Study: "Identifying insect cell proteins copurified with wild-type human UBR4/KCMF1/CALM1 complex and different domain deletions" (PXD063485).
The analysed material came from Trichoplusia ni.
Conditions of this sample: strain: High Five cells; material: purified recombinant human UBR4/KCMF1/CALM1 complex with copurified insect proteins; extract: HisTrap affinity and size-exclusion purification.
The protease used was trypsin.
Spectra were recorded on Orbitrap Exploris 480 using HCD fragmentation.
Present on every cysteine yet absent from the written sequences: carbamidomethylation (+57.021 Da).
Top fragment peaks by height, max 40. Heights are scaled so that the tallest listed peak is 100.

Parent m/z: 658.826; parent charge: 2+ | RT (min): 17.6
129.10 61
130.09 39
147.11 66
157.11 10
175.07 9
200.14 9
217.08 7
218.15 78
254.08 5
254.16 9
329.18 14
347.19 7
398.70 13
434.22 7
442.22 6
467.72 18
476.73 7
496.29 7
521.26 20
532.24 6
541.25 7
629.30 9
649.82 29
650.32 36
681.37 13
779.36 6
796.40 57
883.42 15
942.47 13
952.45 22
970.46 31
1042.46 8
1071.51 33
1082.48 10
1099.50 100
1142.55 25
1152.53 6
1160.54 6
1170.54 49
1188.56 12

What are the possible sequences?
RPLNAEDSSEAK - near certain

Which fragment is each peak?
b10+ (1099.50), y2+ (218.15), y1+ (147.11), y1-H2O+ (129.10), b7+ (796.40), b11+ (1170.54), y1-NH3+ (130.09), precursor-NH3++ (650.32), a10+ (1071.51), b9+ (970.46), precursor-H2O++ (649.82), y11-H2O+ (1142.55), b9-H2O+ (952.45), y5+ (521.26), b8+ (883.42), y3-H2O+ (329.18), a9+ (942.47), b7++ (398.70), b6+ (681.37), b10-NH3+ (1082.48), SS internal (175.07), b2+ (254.16), y2-H2O+ (200.14), b10-H2O++ (541.25), SE internal (217.08), y3+ (347.19), y4+ (434.22), b9-H2O++ (476.73), y10++ (532.24), b11-H2O+ (1152.53), b7-NH3+ (779.36), y11+ (1160.54), b8++ (442.22)

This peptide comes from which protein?
Zinc finger protein on ecdysone puffs isoform X1 (LOC113494806, A0A7E5VLA1), residues 504 to 515.

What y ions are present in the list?
y1, y2, y3, y4, y5, y10 and y11.

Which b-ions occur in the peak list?
b2, b6, b7, b8, b9, b10 and b11.